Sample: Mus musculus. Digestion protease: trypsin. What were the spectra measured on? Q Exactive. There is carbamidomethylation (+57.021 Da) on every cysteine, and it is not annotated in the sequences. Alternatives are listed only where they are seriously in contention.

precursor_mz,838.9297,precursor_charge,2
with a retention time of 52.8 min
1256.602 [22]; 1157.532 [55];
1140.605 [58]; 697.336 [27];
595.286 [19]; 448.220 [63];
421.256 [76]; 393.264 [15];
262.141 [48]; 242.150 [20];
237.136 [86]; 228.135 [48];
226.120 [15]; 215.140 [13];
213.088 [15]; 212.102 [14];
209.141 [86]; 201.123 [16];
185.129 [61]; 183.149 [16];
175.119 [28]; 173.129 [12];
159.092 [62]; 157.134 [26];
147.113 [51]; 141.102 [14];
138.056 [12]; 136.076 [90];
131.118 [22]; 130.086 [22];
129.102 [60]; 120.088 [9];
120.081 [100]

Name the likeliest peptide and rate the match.
AIVHVQDFTAFWDK
Confidence in the match: 99%
Other candidates: none close

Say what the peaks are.
m/z 147.113: y1
m/z 262.141: y2
m/z 448.220: y3
m/z 595.286: y4
m/z 1157.532: y9
m/z 1256.602: y10
m/z 697.336: y11^2
m/z 185.129: b2
m/z 421.256: b4
m/z 129.102: y1-H2O
m/z 130.086: y1-NH3
m/z 157.134: a2
m/z 393.264: a4
m/z 209.141: internal VH-CO
m/z 228.135: internal VQ
m/z 237.136: internal VH
m/z 120.081: Imm-F
m/z 159.092: Imm-W